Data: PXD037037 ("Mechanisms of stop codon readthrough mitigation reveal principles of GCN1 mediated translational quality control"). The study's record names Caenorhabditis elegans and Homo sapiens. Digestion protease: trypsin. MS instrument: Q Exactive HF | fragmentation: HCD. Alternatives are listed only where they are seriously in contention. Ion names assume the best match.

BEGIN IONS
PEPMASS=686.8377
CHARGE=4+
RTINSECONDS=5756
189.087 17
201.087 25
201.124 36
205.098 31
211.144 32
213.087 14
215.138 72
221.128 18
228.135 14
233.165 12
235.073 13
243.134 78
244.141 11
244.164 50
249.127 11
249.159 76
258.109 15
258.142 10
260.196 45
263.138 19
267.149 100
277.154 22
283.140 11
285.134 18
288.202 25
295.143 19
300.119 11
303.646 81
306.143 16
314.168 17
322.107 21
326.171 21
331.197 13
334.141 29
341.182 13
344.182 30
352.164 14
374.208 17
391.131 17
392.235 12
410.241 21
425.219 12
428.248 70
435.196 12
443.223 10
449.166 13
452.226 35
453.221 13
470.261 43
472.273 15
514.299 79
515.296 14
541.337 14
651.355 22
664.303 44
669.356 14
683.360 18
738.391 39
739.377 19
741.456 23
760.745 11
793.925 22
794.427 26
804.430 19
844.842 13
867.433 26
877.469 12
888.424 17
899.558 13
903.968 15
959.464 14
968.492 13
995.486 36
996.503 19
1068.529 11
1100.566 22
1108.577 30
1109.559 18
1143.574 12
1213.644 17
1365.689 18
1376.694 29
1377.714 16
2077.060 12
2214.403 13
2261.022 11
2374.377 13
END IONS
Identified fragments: [(288.202, "y2 +LR"), (514.299, "y4 +PE"), (651.355, "y5 +H"), (738.391, "y6 +S"), (867.433, "y7 +E"), (995.486, "y8 +Q"), (1108.577, "y9 +I"), (683.360, "y11++ +AK[+58.0055]"), (903.968, "y15++"), (968.492, "y16++ +E"), (322.107, "b3 +SSM[+15.9949]"), (425.219, "y7-H2O++"), (258.109, "b3-CH4SO"), (391.131, "b4-H2O")]
Candidate: SSM[+15.9949]SVTSLEAELQAK[+58.0055]IQESHPELR
ID confidence: 75%